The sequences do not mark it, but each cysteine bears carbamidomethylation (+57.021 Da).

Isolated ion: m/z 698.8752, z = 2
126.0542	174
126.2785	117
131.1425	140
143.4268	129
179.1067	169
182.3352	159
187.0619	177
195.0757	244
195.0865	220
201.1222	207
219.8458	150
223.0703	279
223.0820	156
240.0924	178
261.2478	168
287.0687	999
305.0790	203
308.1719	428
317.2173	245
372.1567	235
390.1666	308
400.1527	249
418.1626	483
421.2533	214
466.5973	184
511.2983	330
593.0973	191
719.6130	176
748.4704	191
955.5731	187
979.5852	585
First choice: (+42.01)-M(+15.99)DILELLGHIGK
Confidence: probable, 90%
Lower-ranked matches: none found
Theoretical neutral mass: 1395.7432 Da
Backbone bonds with an ion: 4 of 11
From protein: Peptidyl-prolyl cis-trans isomerase (Fjoh_3911, A5FCZ3)
Position in protein: 1-12
Precursor neutral mass: 1395.736 Da
Order not shown by the fragments: M1-D2, L4-L7, G8-H9, I10-K12
Fragment annotation: 195.0865 is int. GH, 287.0687 is b2-H2O, 305.0790 is b2, 308.1719 is int. LGH, 317.2173 is y3, 390.1666 is a3, 400.1527 is b3-H2O, 418.1626 is b3, 421.2533 is int. LLGH, 511.2983 is y5, 979.5852 is y9

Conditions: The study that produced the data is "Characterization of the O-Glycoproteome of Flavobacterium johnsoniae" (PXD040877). Organism of origin: Flavobacterium johnsoniae UW101. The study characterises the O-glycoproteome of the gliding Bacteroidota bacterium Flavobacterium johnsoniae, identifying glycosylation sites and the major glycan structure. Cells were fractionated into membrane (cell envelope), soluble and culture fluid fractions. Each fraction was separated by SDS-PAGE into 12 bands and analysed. The sample: strain: UW101; material: soluble fraction; extract: SDS-PAGE gel bands, trypsin digest. Enzyme used for proteolysis: trypsin. Instrument | Orbitrap Fusion Lumos.